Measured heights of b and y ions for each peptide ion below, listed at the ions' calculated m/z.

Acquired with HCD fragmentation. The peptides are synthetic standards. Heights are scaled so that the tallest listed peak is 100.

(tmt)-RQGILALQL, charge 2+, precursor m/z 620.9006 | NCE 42
132.102	13	y1
260.160	10	y2
342.721	29	b4(2+)
386.271	15	b1
399.263	86	b5(2+)
434.782	100	b6(2+)
491.324	22	b7(2+)
514.330	1	b2
555.353	11	b8(2+)
571.351	4	b3
684.435	10	b4
797.519	15	b5
868.557	25	b6
981.641	6	b7

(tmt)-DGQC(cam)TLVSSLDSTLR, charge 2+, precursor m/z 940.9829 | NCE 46
175.119	100	y1
288.203	36	y2
345.197	53	b1
389.251	6	y3
402.219	21	b2
476.283	69	y4
530.277	39	b3
591.310	4	y5
690.308	30	b4
791.356	46	b5
878.458	5	y8
904.440	28	b6
977.526	3	y9
1003.508	7	b7
1090.540	4	b8

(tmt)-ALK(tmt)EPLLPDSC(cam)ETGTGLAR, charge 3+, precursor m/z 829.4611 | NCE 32
175.119	8	y1
246.156	1	y2
301.207	13	b1
386.278	6	b3(2+)
414.291	3	b2
416.262	1	y4
450.800	36	b4(2+)
499.326	12	b5(2+)
555.868	85	b6(2+)
574.331	4	y6
612.410	100	b7(2+)
632.285	18	y12(2+)
660.936	1	b8(2+)
675.378	9	y7
688.827	3	y13(2+)
718.450	21	b9(2+)
761.966	4	b10(2+)
804.421	4	y8
841.981	1	b11(2+)
900.592	4	b4
906.503	4	b12(2+)
964.452	3	y9
1051.484	14	y10
1110.729	5	b6
1223.813	7	b7
1263.563	28	y12
1376.647	3	y13
1586.784	2	y15

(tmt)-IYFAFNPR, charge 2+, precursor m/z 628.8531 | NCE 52
175.119	56	y1
272.172	48	y2
343.254	100	b1
386.215	5	y3
506.318	84	b2
533.283	5	y4
604.320	4	y5
653.386	43	b3
724.423	15	b4
751.389	2	y6
914.452	3	y7

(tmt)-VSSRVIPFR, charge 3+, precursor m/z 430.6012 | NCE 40
175.119	100	y1
210.124	4	y3(2+)
322.187	11	y2
329.239	29	b1
330.206	73	b4(2+)
379.740	27	b5(2+)
416.271	20	b2
419.240	76	y3
436.282	33	b6(2+)
481.283	10	y8(2+)
484.808	5	b7(2+)
503.303	16	b3
532.324	23	y4
631.393	22	y5

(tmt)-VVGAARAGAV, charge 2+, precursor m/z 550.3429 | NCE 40
118.086	19	y1
189.123	23	y2
246.145	4	y3
317.182	3	y4
329.239	100	b1
392.256	43	b6(2+)
427.774	3	b7(2+)
428.307	32	b2
473.283	7	y5
485.328	23	b3
491.803	11	b9(2+)
544.320	6	y6
556.366	68	b4
615.357	6	y7
627.403	31	b5
672.379	57	y8
771.447	82	y9

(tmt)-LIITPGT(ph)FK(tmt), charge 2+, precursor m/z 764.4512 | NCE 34
343.254	100	b1
376.276	35	y1
456.338	100	b2
523.344	64	y2
569.422	78	b3
670.470	96	b4
824.544	6	b6
858.432	17	y5
959.480	5	y6
1185.648	3	y8

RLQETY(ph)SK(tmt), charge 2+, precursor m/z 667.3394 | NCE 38
270.192	54	b2
376.276	53	y1
398.251	48	b3
463.308	39	y2
527.294	54	b4
589.289	13	y7(2+)
706.337	18	y3
807.385	51	y4
958.403	13	b7
1177.570	100	y7

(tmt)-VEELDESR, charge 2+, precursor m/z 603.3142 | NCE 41
175.119	56	y1
262.151	100	y2
329.239	29	b1
391.194	77	y3
458.281	34	b2
506.221	7	y4
587.324	63	b3
619.305	18	y5
700.408	19	b4
748.347	15	y6
815.435	81	b5
877.390	17	y7
944.477	16	b6

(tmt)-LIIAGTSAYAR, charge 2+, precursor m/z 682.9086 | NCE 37
175.119	55	y1
246.156	7	y2
343.254	100	b1
409.219	5	y3
456.338	67	b2
480.257	5	y4
567.289	6	y5
569.422	40	b3
640.460	24	b4
668.336	4	y6
697.481	16	b5
725.358	23	y7
796.395	44	y8
798.529	11	b6
885.561	15	b7
909.479	54	y9
956.598	17	b8
1022.563	57	y10
1119.661	6	b9

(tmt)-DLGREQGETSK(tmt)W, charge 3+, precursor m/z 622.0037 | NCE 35
205.097	19	y1
336.206	35	b4(2+)
345.197	89	b1
375.721	4	y4(2+)
400.727	26	b5(2+)
458.281	22	b2
464.756	13	b6(2+)
493.267	13	b7(2+)
515.303	19	b3
557.788	56	b8(2+)
562.355	35	y2
608.312	17	b9(2+)
649.387	43	y3
651.828	11	b10(2+)
671.404	2	b4
703.865	13	y10(2+)
750.435	48	y4
760.407	100	y11(2+)
800.446	6	b5
879.477	7	y5
936.499	22	y6
1064.557	6	y7
1114.569	4	b8
1193.600	6	y8
1302.649	2	b10